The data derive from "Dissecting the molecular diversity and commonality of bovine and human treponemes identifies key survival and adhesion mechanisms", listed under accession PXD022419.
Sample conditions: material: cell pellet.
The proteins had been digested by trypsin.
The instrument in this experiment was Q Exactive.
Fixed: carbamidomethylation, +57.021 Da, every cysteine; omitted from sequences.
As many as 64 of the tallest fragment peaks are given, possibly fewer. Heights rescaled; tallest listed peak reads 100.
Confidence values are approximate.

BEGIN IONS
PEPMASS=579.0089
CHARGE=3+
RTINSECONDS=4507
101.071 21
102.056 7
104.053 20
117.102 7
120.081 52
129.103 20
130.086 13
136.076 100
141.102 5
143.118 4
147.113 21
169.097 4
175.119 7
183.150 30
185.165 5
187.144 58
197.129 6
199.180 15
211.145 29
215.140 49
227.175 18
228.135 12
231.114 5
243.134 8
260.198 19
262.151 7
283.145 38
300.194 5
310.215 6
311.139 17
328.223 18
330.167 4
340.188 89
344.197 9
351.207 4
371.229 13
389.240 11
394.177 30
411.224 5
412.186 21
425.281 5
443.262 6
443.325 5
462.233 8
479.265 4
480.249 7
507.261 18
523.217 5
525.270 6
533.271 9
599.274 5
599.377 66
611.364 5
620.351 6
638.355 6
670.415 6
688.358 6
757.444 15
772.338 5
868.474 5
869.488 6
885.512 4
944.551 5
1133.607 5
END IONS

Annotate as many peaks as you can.
147.113 y1; 260.198 y2; 389.240 y3; 599.377 y5; 300.194 y5++; 670.415 y6; 757.444 y7; 885.512 y8; 443.262 y8++; 311.139 b2; 412.186 b3; 525.270 b4; 638.355 b5; 129.103 y1-H2O; 130.086 y1-NH3; 371.229 y3-H2O; 868.474 y8-NH3; 394.177 b3-H2O; 507.261 b4-H2O; 620.351 b5-H2O; 283.145 a2; 141.102 AP-CO internal; 169.097 AP internal; 183.150 PL-CO internal; 187.144 TL-CO internal; 197.129 TL-H2O internal; 199.180 LL-CO internal; 211.145 PL internal; 215.140 TL internal; 227.175 LL internal; 228.135 VQ internal; 243.134 LE internal; 310.215 TLL-H2O internal; 328.223 TLL internal; 340.188 PLE internal; 411.224 APLE internal; 101.071 immonium Q; 102.056 immonium E; 120.081 immonium F; 136.076 immonium Y

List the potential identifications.
YFTLLIVQSAPLEIK
Posterior probability: 0.99

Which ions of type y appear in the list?
y1, y2, y3, y5, y6, y7 and y8.

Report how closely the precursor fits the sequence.
The expected m/z is 579.0062, making the error +4.7 ppm.